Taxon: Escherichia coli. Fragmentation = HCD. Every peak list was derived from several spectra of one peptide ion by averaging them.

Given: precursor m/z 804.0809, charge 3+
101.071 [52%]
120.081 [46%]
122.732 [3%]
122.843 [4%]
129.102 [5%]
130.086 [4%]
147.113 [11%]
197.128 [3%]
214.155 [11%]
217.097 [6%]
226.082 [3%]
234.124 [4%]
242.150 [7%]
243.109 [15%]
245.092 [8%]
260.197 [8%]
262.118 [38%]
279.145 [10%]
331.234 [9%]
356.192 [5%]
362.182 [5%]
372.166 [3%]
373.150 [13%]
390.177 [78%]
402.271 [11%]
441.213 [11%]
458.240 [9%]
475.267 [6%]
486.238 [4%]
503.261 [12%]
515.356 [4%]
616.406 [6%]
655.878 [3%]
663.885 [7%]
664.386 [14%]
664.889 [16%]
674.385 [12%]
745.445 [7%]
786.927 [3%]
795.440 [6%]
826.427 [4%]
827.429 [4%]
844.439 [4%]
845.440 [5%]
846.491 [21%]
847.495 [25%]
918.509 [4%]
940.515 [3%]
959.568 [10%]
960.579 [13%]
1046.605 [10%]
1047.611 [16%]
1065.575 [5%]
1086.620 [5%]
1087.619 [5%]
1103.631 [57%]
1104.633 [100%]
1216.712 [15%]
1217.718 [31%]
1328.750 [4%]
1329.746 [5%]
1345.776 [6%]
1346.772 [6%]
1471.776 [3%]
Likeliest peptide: SSNVKVTTENGEVFLMGLVTER
Conf.: about even
Annotation:
120.08,imm. F
674.39,y6
918.51,y8
1065.58,y9